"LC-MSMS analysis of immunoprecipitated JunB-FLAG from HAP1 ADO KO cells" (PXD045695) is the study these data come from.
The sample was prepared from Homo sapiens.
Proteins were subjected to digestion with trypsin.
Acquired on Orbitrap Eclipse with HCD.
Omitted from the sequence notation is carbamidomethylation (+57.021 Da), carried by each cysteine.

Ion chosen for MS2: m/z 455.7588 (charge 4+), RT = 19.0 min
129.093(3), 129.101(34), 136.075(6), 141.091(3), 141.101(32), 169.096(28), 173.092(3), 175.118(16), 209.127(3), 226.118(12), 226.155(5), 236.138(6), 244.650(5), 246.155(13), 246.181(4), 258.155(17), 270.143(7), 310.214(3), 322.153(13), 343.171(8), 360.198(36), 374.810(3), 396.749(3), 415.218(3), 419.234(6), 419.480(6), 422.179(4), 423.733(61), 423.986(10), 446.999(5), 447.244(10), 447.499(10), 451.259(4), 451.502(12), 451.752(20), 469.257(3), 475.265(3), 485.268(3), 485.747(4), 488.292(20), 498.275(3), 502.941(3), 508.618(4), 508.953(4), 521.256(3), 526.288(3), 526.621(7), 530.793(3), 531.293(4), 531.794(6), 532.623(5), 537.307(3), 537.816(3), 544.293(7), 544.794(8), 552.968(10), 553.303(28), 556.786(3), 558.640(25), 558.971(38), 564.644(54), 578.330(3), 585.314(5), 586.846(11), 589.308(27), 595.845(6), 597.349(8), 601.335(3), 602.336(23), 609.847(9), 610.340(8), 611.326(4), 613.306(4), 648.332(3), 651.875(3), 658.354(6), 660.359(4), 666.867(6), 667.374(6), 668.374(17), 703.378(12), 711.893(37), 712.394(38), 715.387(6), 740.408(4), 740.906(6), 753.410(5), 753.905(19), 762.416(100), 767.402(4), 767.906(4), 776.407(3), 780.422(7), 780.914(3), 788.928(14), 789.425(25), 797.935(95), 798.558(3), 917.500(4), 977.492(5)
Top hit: KPATSYVRTTINKNAR
Chance of being right: 99%
Modified residues: none; Precursor error: -0.2 ppm; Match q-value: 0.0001; Measured neutral mass: 1819.006 Da; Stretches of unproven order: R8-T10
Fragment assignments: 175.118 = y1 | 246.155 = y2 | 360.198 = y3 | 488.292 = y4 | 244.650 = y4(2+) | 602.336 = y5 | 537.307 = y9(2+) | 586.846 = y10(2+) | 668.374 = y11(2+) | 711.893 = y12(2+) | 762.416 = y13(2+) | 508.618 = y13(3+) | 797.935 = y14(2+) | 564.644 = y15(3+) | 423.733 = y15(4+) | 226.155 = b2 | 485.268 = b5 | 648.332 = b6 | 553.303 = b10(2+) | 609.847 = b11(2+) | 666.867 = b12(2+) | 343.171 = y3-NH3 | 236.138 = y4-NH3(2+) | 585.314 = y5-NH3 | 578.330 = y10-NH3(2+) | 703.378 = y12-NH3(2+) | 753.410 = y13-H2O(2+) | 753.905 = y13-NH3(2+) | 788.928 = y14-H2O(2+) | 789.425 = y14-NH3(2+) | 209.127 = b2-NH3 | 544.293 = b10-H2O(2+) | 544.794 = b10-NH3(2+) | 601.335 = b11-NH3(2+) | 658.354 = b12-NH3(2+) | 451.259 = p-H2O(4+) | 451.502 = p-NH3(4+) | 141.101 = internal-PA-CO | 169.096 = internal-PA | 173.092 = internal-AT | 258.155 = internal-RT | 270.143 = internal-PAT | 136.075 = imm. Y | 423.986 = y15(4+)+i | 451.752 = p-NH3(4+)+i | 508.953 = y13(3+)+i | 667.374 = b12(2+)+i | 712.394 = y12(2+)+i